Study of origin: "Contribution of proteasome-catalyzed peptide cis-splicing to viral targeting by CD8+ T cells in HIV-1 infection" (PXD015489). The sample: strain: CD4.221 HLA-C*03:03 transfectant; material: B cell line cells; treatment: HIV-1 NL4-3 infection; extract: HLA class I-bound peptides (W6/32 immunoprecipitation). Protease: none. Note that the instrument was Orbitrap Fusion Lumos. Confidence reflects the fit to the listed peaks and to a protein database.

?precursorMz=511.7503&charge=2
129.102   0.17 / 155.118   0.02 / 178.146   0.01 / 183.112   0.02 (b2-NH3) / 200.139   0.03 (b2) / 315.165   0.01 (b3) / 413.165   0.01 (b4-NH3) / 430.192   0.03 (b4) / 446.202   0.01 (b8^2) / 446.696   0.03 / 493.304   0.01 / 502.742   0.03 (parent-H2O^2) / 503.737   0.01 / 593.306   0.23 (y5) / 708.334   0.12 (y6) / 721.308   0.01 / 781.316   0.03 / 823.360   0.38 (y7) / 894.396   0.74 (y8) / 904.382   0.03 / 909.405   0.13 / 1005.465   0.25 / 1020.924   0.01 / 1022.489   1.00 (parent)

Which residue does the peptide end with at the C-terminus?
Leucine or isoleucine, symbol L/I.

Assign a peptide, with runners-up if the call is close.
1. KADDSRMSL - firm

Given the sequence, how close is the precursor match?
Theory gives m/z 511.7504; the error is then -0.2 ppm.

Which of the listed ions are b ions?
b2, b3, b4 and b8.